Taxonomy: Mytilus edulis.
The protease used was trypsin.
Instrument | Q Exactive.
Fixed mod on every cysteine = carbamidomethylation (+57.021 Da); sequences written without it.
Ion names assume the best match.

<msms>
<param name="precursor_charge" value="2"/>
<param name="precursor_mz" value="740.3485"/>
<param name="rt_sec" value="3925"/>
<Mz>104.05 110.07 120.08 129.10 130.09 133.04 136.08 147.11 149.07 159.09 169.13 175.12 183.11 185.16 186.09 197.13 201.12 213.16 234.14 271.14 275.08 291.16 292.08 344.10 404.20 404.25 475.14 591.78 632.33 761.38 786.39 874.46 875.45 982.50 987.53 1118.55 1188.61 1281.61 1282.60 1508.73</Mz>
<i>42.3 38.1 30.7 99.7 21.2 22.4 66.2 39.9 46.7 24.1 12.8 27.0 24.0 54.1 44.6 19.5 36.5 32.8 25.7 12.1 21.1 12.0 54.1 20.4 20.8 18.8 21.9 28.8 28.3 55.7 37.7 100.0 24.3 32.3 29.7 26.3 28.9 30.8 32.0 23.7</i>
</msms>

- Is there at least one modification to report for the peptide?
  No modifications to list.

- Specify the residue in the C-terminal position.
  Lysine, written K.

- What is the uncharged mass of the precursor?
  From (m/z − 1.00728) × 2 we get 1478.682 Da.

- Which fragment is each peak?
  147.11: y1 +K
234.14: y2 +S
291.16: y3 +G
404.25: y4 +L
632.33: y6 +NN
761.38: y7 +E
874.46: y8 +I
987.53: y9 +I
1188.61: y11 +NS
292.08: b2 +MC
129.10: y1-H2O
130.09: y1-NH3
475.14: b4-H2O
104.05: immonium M
133.04: immonium C(cam)

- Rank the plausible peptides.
  MCNSIIENNLGSK (0.99)

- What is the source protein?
  Methyltransferase FkbM domain-containing protein (MEDL_46342, A0A8S3TIX9), residues 1506 to 1518.